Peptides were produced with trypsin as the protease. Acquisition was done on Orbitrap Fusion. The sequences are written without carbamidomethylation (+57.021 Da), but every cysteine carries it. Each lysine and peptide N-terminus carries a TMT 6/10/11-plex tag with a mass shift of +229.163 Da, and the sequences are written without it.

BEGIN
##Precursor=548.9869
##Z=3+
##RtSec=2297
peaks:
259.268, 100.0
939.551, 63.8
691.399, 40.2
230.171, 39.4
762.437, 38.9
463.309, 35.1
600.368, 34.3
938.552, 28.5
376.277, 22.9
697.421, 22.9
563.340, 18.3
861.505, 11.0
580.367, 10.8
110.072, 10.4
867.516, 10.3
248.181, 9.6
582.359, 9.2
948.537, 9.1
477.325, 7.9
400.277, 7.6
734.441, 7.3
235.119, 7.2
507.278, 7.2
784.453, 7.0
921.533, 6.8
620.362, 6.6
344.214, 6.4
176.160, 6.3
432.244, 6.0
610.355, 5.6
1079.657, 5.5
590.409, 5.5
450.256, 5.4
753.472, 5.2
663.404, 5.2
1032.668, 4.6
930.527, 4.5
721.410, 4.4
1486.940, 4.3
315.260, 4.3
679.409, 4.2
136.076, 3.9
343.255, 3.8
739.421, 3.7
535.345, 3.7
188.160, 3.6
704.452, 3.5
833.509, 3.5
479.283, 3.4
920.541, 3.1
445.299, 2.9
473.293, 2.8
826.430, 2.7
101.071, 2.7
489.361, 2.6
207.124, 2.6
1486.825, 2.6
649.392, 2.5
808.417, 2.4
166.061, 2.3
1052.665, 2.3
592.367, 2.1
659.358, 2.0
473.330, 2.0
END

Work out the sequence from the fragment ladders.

Precursor m/z 548.9869, charge 3+, neutral mass 1643.939 Da.

y series, C-terminal end first, starting from the mass of water plus a proton (19.018):
y1 376.277: +357.259 = K(+229.16)
y2 463.309: +87.032 = S
y3 600.368: +137.059 = H
y4 697.421: +97.053 = P
y5 784.453: +87.032 = S
Gap between the last y ion and the whole peptide (MH+): 860.49 = residues not identified by this step

b series (read from the N-terminus; start 1.007, a proton):
b1 343.255: +342.248 = L/I with the terminal +229.16
b2 400.277: +57.022 = G
b3 563.340: +163.063 = Y
b4 691.399: +128.059 = Q
b5 762.437: +71.038 = A
b6 861.505: +99.068 = V
b7 948.537: +87.032 = S

For the matched peptide, LGYQAVSPHSK, the calculated mass is 1643.940 Da. The masses do not tell L from I, so that choice is not read from the ladders.

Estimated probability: 99%
Interpreted peaks: {"imm. Q": 101.071, "imm. H": 110.072, "imm. Y": 136.076, "int(PH-CO)": 207.124, "whole tag": 230.171, "int(PH)": 235.119, "a1": 315.260, "b1": 343.255, "y1": 376.277, "b2": 400.277, "y2-H2O": 445.299, "y2": 463.309, "a3": 535.345, "b3": 563.340, "y3-H2O": 582.359, "y3": 600.368, "a4": 663.404, "y4-H2O": 679.409, "b4": 691.399, "y4": 697.421, "a5": 734.441, "b5": 762.437, "y5": 784.453, "a6": 833.509, "b6": 861.505, "a7": 920.541, "b7-H2O": 930.527, "b7": 948.537}